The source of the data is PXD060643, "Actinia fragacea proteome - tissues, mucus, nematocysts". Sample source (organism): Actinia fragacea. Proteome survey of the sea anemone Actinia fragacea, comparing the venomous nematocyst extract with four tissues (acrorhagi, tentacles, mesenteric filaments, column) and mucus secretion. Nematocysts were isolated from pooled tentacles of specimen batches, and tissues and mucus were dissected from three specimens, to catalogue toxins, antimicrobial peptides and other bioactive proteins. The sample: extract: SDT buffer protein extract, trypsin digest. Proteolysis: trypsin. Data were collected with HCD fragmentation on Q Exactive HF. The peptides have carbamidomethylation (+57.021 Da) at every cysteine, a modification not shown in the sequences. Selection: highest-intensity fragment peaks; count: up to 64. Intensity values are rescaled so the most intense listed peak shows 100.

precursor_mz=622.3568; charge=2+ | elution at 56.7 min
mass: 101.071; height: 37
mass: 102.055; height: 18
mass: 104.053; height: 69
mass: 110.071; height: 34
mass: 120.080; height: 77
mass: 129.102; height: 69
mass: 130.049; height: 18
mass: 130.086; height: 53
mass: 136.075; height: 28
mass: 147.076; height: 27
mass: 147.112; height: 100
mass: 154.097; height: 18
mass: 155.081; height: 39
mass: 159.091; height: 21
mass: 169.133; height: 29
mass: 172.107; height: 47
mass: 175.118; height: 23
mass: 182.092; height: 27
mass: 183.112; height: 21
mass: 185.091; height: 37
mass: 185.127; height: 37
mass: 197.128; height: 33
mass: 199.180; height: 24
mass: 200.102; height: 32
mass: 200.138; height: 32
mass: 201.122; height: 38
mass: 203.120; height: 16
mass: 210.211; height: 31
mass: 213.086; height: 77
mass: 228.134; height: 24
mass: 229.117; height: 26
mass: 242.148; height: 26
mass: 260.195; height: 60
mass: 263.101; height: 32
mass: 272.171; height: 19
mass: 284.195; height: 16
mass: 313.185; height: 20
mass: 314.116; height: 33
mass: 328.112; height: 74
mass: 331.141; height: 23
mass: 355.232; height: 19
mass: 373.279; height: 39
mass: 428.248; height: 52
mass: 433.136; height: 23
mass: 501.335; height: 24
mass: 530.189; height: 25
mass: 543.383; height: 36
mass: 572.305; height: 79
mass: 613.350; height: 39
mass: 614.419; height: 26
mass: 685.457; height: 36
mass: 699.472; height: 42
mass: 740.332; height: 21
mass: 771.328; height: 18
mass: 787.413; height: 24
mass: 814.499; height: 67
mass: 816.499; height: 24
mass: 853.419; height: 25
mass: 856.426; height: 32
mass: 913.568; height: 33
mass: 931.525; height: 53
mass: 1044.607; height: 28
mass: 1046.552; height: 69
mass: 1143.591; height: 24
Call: QAMVDGVGLLIK (near certain, 99%)
Modifications: none; Elemental formula: C55H98N14O16S; Calculated mass: 1242.7006 Da; Matched intensity: 39%; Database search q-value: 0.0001; Cleavage: one end was not made by the enzyme; Residues whose order the peaks leave open: Q1-A2, G6-V7, G8-L9
Peak annotations:
mass: 101.071; height: 37; annotation: a1
mass: 102.055; height: 18; annotation: ?
mass: 104.053; height: 69; annotation: Imm-M
mass: 110.071; height: 34; annotation: ?
mass: 120.080; height: 77; annotation: ?
mass: 129.102; height: 69; annotation: y1-H2O
mass: 130.049; height: 18; annotation: ?
mass: 130.086; height: 53; annotation: y1-NH3
mass: 136.075; height: 28; annotation: ?
mass: 147.076; height: 27; annotation: ?
mass: 147.112; height: 100; annotation: y1
mass: 154.097; height: 18; annotation: ?
mass: 155.081; height: 39; annotation: ?
mass: 159.091; height: 21; annotation: ?
mass: 169.133; height: 29; annotation: ?
mass: 172.107; height: 47; annotation: a2
mass: 175.118; height: 23; annotation: ?
mass: 182.092; height: 27; annotation: b2-H2O
mass: 183.112; height: 21; annotation: ?
mass: 185.091; height: 37; annotation: ?
mass: 185.127; height: 37; annotation: ?
mass: 197.128; height: 33; annotation: ?
mass: 199.180; height: 24; annotation: ?
mass: 200.102; height: 32; annotation: b2
mass: 200.138; height: 32; annotation: ?
mass: 201.122; height: 38; annotation: ?
mass: 203.120; height: 16; annotation: ?
mass: 210.211; height: 31; annotation: ?
mass: 213.086; height: 77; annotation: ?
mass: 228.134; height: 24; annotation: ?
mass: 229.117; height: 26; annotation: ?
mass: 242.148; height: 26; annotation: ?
mass: 260.195; height: 60; annotation: y2
mass: 263.101; height: 32; annotation: ?
mass: 272.171; height: 19; annotation: ?
mass: 284.195; height: 16; annotation: internal GLL
mass: 313.185; height: 20; annotation: ?
mass: 314.116; height: 33; annotation: b3-NH3
mass: 328.112; height: 74; annotation: ?
mass: 331.141; height: 23; annotation: b3
mass: 355.232; height: 19; annotation: ?
mass: 373.279; height: 39; annotation: y3
mass: 428.248; height: 52; annotation: ?
mass: 433.136; height: 23; annotation: ?
mass: 501.335; height: 24; annotation: ?
mass: 530.189; height: 25; annotation: ?
mass: 543.383; height: 36; annotation: y5
mass: 572.305; height: 79; annotation: ?
mass: 613.350; height: 39; annotation: parent-H2O++
mass: 614.419; height: 26; annotation: ?
mass: 685.457; height: 36; annotation: ?
mass: 699.472; height: 42; annotation: y7
mass: 740.332; height: 21; annotation: b8-H2O
mass: 771.328; height: 18; annotation: ?
mass: 787.413; height: 24; annotation: ?
mass: 814.499; height: 67; annotation: y8
mass: 816.499; height: 24; annotation: ?
mass: 853.419; height: 25; annotation: b9-H2O
mass: 856.426; height: 32; annotation: ?
mass: 913.568; height: 33; annotation: y9
mass: 931.525; height: 53; annotation: ?
mass: 1044.607; height: 28; annotation: y10
mass: 1046.552; height: 69; annotation: ?
mass: 1143.591; height: 24; annotation: ?